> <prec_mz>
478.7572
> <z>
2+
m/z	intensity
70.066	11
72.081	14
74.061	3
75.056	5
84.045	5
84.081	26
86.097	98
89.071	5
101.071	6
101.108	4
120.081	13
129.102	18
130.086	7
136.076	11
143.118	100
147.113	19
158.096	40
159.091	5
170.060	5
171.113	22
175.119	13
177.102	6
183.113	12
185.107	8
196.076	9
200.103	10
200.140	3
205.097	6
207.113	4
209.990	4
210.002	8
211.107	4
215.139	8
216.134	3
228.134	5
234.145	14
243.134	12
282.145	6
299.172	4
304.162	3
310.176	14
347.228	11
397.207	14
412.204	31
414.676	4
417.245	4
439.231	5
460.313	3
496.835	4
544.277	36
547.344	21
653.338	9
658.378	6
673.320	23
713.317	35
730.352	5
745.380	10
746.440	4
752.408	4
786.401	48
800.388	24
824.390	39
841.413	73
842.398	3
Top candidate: GILEFSYK
Est. probability: 0.99
Not ruled out: none in contention
Modifications: none; Monoisotopic mass: 955.5015 Da; Cleavages seen: 6 of 7; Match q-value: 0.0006; Precursor neutral mass: 955.500 Da
Assigned peaks: 84.045 (immonium E-H2O), 84.081 (immonium K-NH3), 86.097 (immonium L/I), 101.108 (immonium K), 120.081 (immonium F), 129.102 (y(1)-H2O), 130.086 (y(1)-NH3), 136.076 (immonium Y), 143.118 (a(2)), 147.113 (y(1)), 171.113 (b(2)), 215.139 (int. LE-CO), 243.134 (int. LE), 310.176 (y(2)), 397.207 (y(3)), 544.277 (y(4)), 673.320 (y(5)), 786.401 (y(6))

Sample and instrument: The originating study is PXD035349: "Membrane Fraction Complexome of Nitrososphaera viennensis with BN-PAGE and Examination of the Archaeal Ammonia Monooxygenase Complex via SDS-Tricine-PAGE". Biological source: Nitrososphaera viennensis EN76. The sample: strain: EN76; material: membrane fraction; medium: freshwater medium with ammonium chloride and pyruvate; setting: continuous bioreactor culture; extract: n-dodecyl-beta-D-maltoside solubilised membrane proteins, gel bands. The peptides come from proteins digested with trypsin. Run on Q Exactive HF. These are deconvoluted peaks, so an ion of higher charge, the precursor included, can appear at its 1+ m/z.